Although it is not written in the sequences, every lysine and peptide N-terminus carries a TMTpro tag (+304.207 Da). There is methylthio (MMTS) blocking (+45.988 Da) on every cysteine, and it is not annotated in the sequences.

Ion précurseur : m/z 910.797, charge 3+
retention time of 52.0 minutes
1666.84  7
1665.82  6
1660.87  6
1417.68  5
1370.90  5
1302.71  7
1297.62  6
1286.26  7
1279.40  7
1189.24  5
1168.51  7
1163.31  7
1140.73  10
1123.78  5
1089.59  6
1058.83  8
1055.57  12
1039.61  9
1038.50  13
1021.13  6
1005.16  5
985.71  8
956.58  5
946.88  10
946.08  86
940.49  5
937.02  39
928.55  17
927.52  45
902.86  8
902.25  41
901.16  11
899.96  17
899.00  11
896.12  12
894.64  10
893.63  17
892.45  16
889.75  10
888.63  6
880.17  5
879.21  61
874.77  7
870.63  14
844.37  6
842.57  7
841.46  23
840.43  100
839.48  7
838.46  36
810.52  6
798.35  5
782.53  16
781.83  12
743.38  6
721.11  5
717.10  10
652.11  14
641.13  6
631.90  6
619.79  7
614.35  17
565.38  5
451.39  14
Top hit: HQELQAM[Oxidation]QM[Oxidation]ELQSPEYK
Estimated probability: 98%
Modified residues: oxidation on M7 and oxidation on M9; Formula: C105[13C]14H190N26[15N]4O38S2; Calculated monoisotopic mass: 2729.3650 Da; Bond coverage: 9 of 16; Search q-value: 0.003; Protein: ALK tyrosine kinase receptor (ALK, Q9UM73); Residues: 1063-1079; Species: Homo sapiens; Observed mass: 2729.369 Da; Order taken from the database: H1-Q5, A6-M9
Interpreted peaks:
| m/z | ion |
|---|---|
| 451.39 | y(1) |
| 614.35 | y(2) |
| 743.38 | y(3) |
| 840.43 | y(4) |
| 927.52 | y(5) |
| 1055.57 | y(6) |
| 1168.51 | y(7) |
| 1297.62 | y(8) |
| 896.12 | y(12) 2+ |
| 940.49 | b(5) |
| 717.10 | b(9) 2+ |
| 781.83 | b(10) 2+ |
| 838.46 | b(11) 2+ |
| 902.25 | b(12) 2+ |
| 946.08 | b(13) 2+ |
| 1140.73 | b(16) 2+ |
| 1038.50 | y(6)-NH3 |
| 893.63 | b(12)-H2O 2+ |
| 937.02 | b(13)-H2O 2+ |
| 985.71 | b(14)-H2O 2+ |
| 841.46 | y(4) isotope |
| 928.55 | y(5) isotope |
| 1039.61 | y(6)-NH3 isotope |

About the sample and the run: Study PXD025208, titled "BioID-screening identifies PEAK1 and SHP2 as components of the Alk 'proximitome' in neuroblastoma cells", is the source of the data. The biological material was derived from Homo sapiens. The sample: strain: neuroblastoma cell line expressing inducible ALK-BirA*; material: cells; extract: streptavidin pull-down of biotinylated proteins. Enzyme: trypsin. Precursors were fragmented using CID; instrument: Orbitrap Fusion Lumos. MS2 resolution: low (0.5 m/z tolerance).